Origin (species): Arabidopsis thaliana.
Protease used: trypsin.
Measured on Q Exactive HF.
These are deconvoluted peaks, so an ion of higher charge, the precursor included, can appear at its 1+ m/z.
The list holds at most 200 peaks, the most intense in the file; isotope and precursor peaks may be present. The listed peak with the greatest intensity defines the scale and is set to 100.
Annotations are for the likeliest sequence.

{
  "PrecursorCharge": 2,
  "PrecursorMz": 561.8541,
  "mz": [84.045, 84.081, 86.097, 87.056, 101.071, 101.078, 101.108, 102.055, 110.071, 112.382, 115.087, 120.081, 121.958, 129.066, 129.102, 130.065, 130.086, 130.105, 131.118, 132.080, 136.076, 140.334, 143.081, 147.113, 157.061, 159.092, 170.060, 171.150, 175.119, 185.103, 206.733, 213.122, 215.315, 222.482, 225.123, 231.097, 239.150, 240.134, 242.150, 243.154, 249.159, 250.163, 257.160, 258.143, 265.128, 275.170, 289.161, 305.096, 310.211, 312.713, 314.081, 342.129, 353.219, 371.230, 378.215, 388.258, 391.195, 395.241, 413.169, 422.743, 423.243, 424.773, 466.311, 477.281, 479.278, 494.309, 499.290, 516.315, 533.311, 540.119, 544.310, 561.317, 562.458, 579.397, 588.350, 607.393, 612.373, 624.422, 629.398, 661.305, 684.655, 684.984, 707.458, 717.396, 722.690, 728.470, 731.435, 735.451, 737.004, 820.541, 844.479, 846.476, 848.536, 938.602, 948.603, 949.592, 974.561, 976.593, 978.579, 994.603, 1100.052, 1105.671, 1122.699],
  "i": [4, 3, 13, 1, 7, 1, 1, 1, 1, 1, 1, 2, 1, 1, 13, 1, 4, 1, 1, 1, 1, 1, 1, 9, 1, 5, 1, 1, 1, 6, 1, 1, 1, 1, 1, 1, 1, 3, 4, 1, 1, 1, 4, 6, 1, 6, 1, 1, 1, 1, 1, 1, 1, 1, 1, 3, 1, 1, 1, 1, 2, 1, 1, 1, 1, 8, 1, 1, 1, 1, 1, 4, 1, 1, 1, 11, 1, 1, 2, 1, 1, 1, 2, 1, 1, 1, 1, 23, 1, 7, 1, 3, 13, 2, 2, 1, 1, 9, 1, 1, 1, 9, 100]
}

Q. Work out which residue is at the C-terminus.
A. That is lysine (K).

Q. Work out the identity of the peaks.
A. y(1) = 147.113 | y(2) = 275.170 | y(3) = 388.258 | y(4) = 516.315 | y(5) = 629.398 | y(6) = 728.470 | y(8) = 938.602 | b(1) = 185.103 | b(3) = 395.241 | b(4) = 494.309 | b(5) = 607.393 | b(6) = 735.451 | b(7) = 848.536 | b(7) 2+ = 424.773 | b(8) = 976.593 | y(1)-H2O = 129.102 | y(1)-NH3 = 130.086 | y(2)-H2O = 257.160 | y(2)-NH3 = 258.143 | y(3)-NH3 = 371.230 | y(4)-NH3 = 499.290 | y(5)-NH3 = 612.373 | b(2)-NH3 = 265.128 | b(3)-NH3 = 378.215 | b(4)-NH3 = 477.281 | a(4) = 466.311 | a(5) = 579.397 | a(6) = 707.458 | a(7) = 820.541 | a(8) = 948.603 | prec = 1122.699 | int PLV = 310.211 | Imm-Q-NH3 = 84.045 | Imm-K-NH3 = 84.081 | Imm-L/I = 86.097 | Imm-Q = 101.071 | Imm-K = 101.108 | y(1)-H2O 13C = 130.105

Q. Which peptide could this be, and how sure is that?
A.
* (fo)-RPLVLQLQK, probability 0.85

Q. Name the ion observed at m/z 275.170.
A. The signal at m/z 275.170 is annotated y(2): the last 2 residues (QK), charge 1+.

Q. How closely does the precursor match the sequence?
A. The calculated m/z equals 561.8533; accordingly, the error equals +1.4 ppm.